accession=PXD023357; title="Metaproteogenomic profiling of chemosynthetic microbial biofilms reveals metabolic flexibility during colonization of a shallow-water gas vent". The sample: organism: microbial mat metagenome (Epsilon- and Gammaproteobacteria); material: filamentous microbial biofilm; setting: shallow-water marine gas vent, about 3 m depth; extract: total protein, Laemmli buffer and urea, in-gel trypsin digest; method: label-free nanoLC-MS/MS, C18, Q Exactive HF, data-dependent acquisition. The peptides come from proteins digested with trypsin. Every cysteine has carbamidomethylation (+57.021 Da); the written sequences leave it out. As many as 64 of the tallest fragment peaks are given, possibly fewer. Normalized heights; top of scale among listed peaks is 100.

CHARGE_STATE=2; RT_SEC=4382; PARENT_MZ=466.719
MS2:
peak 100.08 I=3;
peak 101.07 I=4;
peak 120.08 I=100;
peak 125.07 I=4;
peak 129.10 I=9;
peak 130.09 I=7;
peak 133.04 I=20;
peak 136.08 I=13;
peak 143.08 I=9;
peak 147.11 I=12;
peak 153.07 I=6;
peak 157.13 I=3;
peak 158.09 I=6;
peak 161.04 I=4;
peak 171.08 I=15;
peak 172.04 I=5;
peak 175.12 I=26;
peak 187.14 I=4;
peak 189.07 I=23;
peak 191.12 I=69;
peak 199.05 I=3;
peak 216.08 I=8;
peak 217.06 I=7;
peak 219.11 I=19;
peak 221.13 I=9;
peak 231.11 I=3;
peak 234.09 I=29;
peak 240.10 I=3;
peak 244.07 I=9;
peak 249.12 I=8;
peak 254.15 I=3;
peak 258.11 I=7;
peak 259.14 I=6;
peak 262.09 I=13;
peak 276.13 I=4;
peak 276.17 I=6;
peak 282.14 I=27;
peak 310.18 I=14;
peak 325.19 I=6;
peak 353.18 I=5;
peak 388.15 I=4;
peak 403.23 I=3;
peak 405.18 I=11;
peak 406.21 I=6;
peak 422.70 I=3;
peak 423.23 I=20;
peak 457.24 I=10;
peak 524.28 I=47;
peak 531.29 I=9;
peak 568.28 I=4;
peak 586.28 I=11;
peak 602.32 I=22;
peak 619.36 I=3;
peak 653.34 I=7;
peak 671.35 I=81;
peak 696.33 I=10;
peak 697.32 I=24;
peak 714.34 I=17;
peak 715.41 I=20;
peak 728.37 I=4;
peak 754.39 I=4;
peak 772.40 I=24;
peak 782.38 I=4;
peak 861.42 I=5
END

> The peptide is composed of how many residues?
It has 7 residues.

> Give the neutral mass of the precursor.
From (m/z − 1.00728) × 2 we get 931.423 Da.

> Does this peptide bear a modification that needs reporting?
Negative.

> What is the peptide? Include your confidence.
- CTFTFTR | secure

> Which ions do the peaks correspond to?
175.12 y1; 276.17 y2; 423.23 y3; 524.28 y4; 671.35 y5; 772.40 y6; 262.09 b2; 158.09 y1-NH3; 259.14 y2-NH3; 406.21 y3-NH3; 653.34 y5-H2O; 754.39 y6-H2O; 244.07 b2-H2O; 133.04 a1; 234.09 a2; 221.13 internal TF-CO; 231.11 internal TF-H2O; 249.12 internal TF; 120.08 F immonium